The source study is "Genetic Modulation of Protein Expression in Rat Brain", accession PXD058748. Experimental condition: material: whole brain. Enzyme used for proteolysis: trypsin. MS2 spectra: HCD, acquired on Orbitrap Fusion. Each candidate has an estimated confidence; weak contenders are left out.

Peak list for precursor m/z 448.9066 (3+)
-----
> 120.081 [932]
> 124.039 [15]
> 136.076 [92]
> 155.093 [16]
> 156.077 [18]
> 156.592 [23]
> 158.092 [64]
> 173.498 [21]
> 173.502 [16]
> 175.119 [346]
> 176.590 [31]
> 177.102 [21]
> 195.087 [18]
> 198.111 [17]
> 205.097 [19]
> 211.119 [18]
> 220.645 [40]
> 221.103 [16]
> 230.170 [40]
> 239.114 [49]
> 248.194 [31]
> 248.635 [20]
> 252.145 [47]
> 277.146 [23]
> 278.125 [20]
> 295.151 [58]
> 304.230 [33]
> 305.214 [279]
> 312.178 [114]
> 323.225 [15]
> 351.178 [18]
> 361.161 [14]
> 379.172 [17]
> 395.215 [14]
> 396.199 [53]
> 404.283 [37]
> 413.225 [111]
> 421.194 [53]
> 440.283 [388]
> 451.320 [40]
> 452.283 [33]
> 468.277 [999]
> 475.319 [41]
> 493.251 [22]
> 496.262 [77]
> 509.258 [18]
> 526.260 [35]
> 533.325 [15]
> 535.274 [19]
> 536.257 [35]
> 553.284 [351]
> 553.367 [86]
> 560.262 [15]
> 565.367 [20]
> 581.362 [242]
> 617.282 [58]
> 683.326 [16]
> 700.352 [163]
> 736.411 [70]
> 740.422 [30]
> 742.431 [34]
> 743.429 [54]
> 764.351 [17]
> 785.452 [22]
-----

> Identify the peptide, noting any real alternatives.
[TMTpro]-YIFGM[Oxidation]THR (secure, 99%)

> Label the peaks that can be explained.
120.081 immonium F; 136.076 immonium Y; 156.592 y2^2+; 158.092 y1-17; 175.119 y1; 177.102 internal FG-28; 198.111 y3-18^2+; 205.097 internal FG; 211.119 internal TH-28; 221.103 internal TH-18; 239.114 internal TH; 295.151 y2-17; 305.214 tag ion; 312.178 y2; 395.215 y3-18; 396.199 y3-17; 413.225 y3; 440.283 a1; 468.277 b1; 496.262 y4-64; 553.284 y5-64; 553.367 a2; 560.262 y4; 581.362 b2; 617.282 y5; 700.352 y6-64; 764.351 y6; 785.452 b4

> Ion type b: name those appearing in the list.
b1, b2 and b4.

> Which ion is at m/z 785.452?
The identity of the m/z 785.452 peak is b4: the first 4 residues (YIFG), charge 1+.

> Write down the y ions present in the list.
y1, y2, y3, y4, y5 and y6.

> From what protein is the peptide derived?
NADH dehydrogenase [ubiquinone] 1 alpha subcomplex subunit 9, mitochondrial (Ndufa9, Q5BK63), residues 279 to 286.